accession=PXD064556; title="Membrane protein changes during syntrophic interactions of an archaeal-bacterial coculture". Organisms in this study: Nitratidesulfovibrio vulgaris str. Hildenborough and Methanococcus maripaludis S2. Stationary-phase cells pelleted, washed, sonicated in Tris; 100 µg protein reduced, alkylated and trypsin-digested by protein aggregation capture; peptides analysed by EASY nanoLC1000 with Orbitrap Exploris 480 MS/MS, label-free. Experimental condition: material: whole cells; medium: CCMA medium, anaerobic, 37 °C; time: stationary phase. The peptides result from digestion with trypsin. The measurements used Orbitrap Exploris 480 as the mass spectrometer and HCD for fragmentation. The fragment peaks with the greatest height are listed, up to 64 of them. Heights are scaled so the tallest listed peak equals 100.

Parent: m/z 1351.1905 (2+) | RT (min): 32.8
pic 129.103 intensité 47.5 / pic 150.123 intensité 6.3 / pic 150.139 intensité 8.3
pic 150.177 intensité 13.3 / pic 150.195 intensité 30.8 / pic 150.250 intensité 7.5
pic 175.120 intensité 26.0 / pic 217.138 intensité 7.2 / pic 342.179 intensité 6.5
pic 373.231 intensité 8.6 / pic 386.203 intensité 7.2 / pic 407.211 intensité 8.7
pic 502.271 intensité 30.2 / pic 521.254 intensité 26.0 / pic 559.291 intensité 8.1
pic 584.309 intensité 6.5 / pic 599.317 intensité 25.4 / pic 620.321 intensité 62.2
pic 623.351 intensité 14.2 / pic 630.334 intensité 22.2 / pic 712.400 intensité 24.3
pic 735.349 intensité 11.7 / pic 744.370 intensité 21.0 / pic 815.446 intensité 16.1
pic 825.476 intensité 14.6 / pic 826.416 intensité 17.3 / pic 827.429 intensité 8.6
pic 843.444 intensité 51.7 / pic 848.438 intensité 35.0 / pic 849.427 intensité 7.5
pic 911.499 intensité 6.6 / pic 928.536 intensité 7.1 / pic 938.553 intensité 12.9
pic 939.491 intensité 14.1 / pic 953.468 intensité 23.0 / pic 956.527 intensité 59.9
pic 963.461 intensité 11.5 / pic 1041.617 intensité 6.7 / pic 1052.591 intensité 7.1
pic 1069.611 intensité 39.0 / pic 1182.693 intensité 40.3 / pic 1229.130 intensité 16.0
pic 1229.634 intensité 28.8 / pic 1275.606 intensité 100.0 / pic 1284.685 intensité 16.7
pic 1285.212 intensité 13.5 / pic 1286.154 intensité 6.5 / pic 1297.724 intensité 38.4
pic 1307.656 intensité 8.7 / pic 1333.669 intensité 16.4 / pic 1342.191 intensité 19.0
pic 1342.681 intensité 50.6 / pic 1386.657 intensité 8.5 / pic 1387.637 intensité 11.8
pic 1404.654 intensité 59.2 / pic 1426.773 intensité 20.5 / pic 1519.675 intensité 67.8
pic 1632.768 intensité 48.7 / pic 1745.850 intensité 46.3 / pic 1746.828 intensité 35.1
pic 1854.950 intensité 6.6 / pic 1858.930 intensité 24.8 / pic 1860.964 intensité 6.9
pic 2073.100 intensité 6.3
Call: MLKEGANVILLDEPTNDLDVNTMR
How sure: 0.99
Other candidates: none
Modifications: none | Elemental formula: C114H193N31O40S2 | Calculated monoisotopic mass: 2700.3463 Da | Error: +7.5 ppm | Share of listed intensity explained: 74% | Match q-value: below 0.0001 | Observed mass: 2700.366 Da | Residues the ladder does not order: M1-L2, P14-N16, T22-M23
Labelled peaks: 1275.606 -> y11 | 1519.675 -> y13 | 620.321 -> y5 | 956.527 -> b9 | 1404.654 -> y12 | 843.444 -> b8 | 1342.681 -> p-NH3 2+ | 1632.768 -> y14 | 1745.850 -> y15 | 1182.693 -> b11 | 1069.611 -> b10 | 1297.724 -> b12 | 848.438 -> y7 | 502.271 -> b4 | 1229.634 -> y22 2+ 13C | 175.120 -> y1 | 521.254 -> y4 | 1858.930 -> y16 | 630.334 -> b6 | 744.370 -> b7 | 1426.773 -> b13 | 1342.191 -> p-H2O 2+ | 826.416 -> b8-NH3 | 815.446 -> a8 | 1229.130 -> y22 2+ | 939.491 -> b9-NH3 | 1387.637 -> y12-NH3 | 735.349 -> y6 | 963.461 -> y8 | 407.211 -> y3 | 373.231 -> b3 | 1386.657 -> y12-H2O | 559.291 -> b5 | 217.138 -> a2 | 386.203 -> internal KEGA | 928.536 -> a9 | 1052.591 -> b10-NH3 | 1041.617 -> a10 | 342.179 -> internal GANV